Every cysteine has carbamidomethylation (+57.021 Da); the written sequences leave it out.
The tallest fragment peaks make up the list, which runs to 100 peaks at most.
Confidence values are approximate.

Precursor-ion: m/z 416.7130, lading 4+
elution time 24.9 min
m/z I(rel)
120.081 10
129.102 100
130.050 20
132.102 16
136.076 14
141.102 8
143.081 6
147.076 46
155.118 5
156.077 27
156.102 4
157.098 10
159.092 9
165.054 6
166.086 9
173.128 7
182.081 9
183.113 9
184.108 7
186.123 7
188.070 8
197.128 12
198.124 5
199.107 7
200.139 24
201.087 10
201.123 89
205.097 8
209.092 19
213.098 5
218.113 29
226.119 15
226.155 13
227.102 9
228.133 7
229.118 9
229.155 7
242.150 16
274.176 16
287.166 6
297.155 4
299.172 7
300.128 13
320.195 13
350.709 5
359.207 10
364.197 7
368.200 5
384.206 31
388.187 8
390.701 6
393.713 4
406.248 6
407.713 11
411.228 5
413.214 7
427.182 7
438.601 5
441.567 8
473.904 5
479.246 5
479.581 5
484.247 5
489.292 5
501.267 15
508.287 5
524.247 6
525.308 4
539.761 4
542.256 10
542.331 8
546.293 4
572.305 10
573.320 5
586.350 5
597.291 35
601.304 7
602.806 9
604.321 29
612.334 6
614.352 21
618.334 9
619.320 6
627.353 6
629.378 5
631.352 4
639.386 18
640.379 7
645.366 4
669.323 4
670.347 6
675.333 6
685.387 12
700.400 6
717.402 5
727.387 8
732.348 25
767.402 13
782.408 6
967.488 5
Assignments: y1 = 156.077; a2 = 201.123; y2 = 213.098; b2 = 229.118; y3 = 300.128; y7++ = 384.206; y4 = 413.214; internal PEAE = 427.182; y13+++ = 479.246; y13+++ iso1 = 479.581; y9++ = 484.247; y5-H2O = 524.247; y10-H2O++ = 539.761; y5 = 542.256; y11++ = 597.291; internal PKEISG = 612.334; y6 = 670.347; y7 = 767.402; y9 = 967.488
Ranking:
1. DLNKPEAEPKEISGH - very high
Modified residues: none; Molecular formula: C71H114N20O26; Monoisotopic mass: 1662.8213 Da; Explained intensity: 25%; Bond coverage: 10 of 14; Protein: Serine-threonine kinase receptor-associated protein (STRAP, Q9Y3F4)

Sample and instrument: Sample source (organism): Homo sapiens. Conditions of this sample: strain: HEK 293T; extract: chymotrypsin digest. Enzyme: chymotrypsin. Recorded with HCD fragmentation (instrument: Q Exactive).